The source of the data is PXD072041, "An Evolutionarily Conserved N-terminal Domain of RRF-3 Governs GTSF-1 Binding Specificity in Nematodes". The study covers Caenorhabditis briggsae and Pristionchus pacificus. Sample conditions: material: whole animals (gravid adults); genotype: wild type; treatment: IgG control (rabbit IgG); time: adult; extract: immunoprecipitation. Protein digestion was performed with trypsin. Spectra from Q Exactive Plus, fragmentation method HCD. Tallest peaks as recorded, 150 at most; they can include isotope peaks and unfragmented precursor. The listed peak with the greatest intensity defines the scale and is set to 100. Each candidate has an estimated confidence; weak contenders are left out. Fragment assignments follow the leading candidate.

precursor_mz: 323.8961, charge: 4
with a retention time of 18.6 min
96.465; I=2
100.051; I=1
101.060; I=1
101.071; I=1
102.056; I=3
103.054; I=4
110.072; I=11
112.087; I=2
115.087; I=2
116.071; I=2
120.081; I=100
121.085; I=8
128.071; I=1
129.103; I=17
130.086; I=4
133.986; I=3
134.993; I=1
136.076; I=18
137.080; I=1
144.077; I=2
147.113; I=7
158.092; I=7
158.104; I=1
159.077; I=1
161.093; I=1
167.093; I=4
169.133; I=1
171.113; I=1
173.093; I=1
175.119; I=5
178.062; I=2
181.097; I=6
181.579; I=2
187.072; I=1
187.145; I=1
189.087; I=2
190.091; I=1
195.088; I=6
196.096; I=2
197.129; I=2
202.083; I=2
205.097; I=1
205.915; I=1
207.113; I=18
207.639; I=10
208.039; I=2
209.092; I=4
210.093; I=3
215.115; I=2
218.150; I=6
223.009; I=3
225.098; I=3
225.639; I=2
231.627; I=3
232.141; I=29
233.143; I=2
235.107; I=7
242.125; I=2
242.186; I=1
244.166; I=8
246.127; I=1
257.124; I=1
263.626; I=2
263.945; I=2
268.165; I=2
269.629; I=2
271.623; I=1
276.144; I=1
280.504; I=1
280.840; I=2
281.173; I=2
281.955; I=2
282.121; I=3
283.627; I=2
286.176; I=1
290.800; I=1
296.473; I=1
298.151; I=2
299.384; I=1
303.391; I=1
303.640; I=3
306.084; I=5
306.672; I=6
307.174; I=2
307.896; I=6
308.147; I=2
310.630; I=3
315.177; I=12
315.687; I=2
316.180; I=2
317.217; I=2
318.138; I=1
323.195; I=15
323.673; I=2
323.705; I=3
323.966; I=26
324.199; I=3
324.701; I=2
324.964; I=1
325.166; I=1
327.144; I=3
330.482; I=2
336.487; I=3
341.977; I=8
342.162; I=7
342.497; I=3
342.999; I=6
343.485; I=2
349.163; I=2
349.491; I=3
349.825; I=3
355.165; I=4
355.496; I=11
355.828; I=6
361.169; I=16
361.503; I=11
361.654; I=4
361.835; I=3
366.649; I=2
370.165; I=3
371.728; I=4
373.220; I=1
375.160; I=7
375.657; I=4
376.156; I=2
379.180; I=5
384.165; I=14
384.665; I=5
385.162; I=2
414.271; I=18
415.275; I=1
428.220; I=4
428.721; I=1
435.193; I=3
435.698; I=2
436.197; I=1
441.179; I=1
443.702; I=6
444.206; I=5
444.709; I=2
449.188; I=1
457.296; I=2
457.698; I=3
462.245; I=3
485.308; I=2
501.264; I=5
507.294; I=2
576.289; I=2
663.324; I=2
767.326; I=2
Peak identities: 175.119 y1 | 232.141 y2 | 379.180 y3 | 263.626 y4++ | 205.097 b2 | 283.627 b5++ | 327.144 b6++ | 767.326 b7 | 384.165 b7++ | 457.698 b8++ | 158.092 y1-NH3 | 215.115 y2-NH3 | 315.177 y3-CH4SO | 181.579 y3-NH3++ | 462.245 y4-CH4SO | 231.627 y4-CH4SO++ | 576.289 y5-CH4SO | 663.324 y6-CH4SO | 318.138 b6-H2O++ | 375.160 b7-H2O++ | 375.657 b7-NH3++ | 449.188 b8-NH3++ | 307.896 precursor-CH4SO++++ | 282.121 internal GHS | 110.072 imm H | 112.087 imm R-NH3 | 120.081 imm F | 121.085 imm F isotope | 233.143 y2 isotope | 308.147 precursor-CH4SO++++ isotope | 316.180 y3-CH4SO isotope | 376.156 b7-NH3++ isotope | 384.665 b7++ isotope
First choice: FGHSHSNFM[Oxidation]GR
How sure: highly likely
Alternative assignments: nothing close
Mods: oxidation on M9
Calculated mass: 1291.5516 Da
Error: +2.8 ppm
Explained intensity: 37%
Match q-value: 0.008
Protein match: glucuronosyltransferase (WBGene00091933, A0A2A6CZ85)
Location: 3164-3174
Organism: Pristionchus pacificus
Measured neutral mass: 1291.555 Da
Residues whose order the peaks leave open: F1-G2, H3-H5